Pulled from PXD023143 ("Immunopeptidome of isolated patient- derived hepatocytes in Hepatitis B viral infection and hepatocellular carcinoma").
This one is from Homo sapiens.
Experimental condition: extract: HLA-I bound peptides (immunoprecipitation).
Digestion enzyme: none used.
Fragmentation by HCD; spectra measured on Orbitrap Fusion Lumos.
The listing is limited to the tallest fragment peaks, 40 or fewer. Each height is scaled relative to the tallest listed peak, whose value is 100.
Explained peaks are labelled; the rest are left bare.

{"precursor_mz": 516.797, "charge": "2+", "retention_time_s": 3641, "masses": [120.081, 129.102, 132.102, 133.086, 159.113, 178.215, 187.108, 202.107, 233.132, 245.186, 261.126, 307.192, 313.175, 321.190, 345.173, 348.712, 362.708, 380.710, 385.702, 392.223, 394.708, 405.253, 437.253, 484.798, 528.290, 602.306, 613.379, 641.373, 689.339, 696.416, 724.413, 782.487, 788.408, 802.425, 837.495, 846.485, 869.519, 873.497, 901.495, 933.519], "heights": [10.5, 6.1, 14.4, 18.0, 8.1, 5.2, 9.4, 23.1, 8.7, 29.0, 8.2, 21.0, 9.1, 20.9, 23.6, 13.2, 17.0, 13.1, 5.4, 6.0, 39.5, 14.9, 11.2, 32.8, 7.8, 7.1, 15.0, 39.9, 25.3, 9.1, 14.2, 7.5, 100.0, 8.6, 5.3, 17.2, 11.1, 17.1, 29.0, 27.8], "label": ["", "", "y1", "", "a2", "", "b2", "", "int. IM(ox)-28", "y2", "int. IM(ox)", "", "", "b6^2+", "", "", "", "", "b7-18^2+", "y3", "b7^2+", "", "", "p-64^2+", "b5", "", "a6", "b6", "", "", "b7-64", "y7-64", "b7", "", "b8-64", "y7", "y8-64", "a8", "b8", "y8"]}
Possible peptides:
1. VSARNIM(ox)LL (confidence 0.99)
Chemical formula: C44H81N13O13S; Cleavages seen: 6 of 8; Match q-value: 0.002; From protein: Cold shock domain-containing protein E1 (CSDE1, O75534); Order taken from the database: A3-N5